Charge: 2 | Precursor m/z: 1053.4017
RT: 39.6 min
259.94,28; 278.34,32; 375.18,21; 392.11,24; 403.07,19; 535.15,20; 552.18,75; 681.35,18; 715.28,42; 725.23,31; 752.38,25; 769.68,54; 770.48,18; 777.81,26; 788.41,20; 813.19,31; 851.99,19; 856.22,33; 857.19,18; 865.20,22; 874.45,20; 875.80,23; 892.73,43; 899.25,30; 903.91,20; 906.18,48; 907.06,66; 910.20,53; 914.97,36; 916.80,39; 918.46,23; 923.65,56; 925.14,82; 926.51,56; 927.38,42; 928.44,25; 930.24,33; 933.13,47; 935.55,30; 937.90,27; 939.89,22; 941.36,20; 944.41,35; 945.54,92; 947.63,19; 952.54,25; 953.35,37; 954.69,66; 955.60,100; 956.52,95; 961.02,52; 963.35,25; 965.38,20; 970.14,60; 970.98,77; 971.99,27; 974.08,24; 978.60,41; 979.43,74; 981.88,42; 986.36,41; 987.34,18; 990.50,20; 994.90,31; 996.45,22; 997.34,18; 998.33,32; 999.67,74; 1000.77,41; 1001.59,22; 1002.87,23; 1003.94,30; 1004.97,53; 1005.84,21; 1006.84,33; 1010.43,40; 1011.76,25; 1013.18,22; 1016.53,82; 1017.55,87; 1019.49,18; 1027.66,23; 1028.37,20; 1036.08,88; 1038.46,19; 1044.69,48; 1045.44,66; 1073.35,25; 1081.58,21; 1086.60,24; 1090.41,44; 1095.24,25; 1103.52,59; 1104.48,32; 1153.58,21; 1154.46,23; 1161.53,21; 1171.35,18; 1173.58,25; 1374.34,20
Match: QHMDSSTSAASSSNYC[+57.0215]NQM - 99%
Mods: carbamidomethylation on C16
Molecular formula: C80H124N26O35S3
Monoisotopic mass: 2104.7885 Da
Bonds covered: 8 of 18
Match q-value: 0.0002
Taxon: Bos taurus
Termini: one end was not made by the enzyme
Fragment annotation: 278.34 [y2+] | 392.11 [y3+] | 552.18 [y4+] | 715.28 [y5+] | 1090.41 [y9+] | 1161.53 [y10+] | 874.45 [b8+] | 945.54 [b9+] | 1016.53 [b10+] | 1103.52 [b11+] | 375.18 [y3-NH3+] | 535.15 [y4-NH3+] | 1073.35 [y9-NH3+] | 1173.58 [b12-NH3+] | 1044.69 [precursor-H2O++] | 1104.48 [b11+ iso1]

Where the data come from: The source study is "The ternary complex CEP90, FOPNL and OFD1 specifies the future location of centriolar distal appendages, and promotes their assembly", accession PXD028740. Derived from Homo sapiens. Experimental condition: strain: HEK293 Flp-In T-REx; material: centrosome-nucleus complexes; extract: streptavidin pull-down (BioID). The protein sample was treated with trypsin for digestion. For these measurements the instrument was Orbitrap Fusion and fragmentation was done by CID. MS2 resolution: low (0.5 m/z tolerance).